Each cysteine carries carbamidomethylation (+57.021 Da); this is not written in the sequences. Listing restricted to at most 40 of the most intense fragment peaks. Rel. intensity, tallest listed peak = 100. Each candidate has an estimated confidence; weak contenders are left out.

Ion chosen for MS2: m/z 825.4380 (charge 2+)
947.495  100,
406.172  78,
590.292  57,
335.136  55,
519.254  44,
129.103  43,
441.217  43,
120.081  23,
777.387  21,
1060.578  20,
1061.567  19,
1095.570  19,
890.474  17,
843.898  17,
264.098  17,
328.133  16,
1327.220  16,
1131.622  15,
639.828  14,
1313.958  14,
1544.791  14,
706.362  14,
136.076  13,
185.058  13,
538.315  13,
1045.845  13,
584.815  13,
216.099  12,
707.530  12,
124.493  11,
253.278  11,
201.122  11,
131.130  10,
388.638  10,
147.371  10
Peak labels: 706.362 (y7), 777.387 (y8), 890.474 (y9), 947.495 (y10), 1060.578 (y11), 1131.622 (y12), 264.098 (b2), 335.136 (b3), 406.172 (b4), 519.254 (b5), 590.292 (b6), 129.103 (y1-H2O), 216.099 (int GTG), 136.076 (Imm-Y)
Sequence: (carb)-YGAALALGIACAGTGLK (0.90)
Mods: carbamylation on the N-terminus; Monoisotopic mass: 1648.8607 Da; Matched intensity: 61%

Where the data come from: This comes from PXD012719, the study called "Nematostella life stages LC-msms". Sample organism: Nematostella vectensis. Protein digestion was performed with trypsin. Instrument of acquisition: Q Exactive. The peak lists were processed by MaxQuant, which moves fragments of known charge to their 1+ m/z.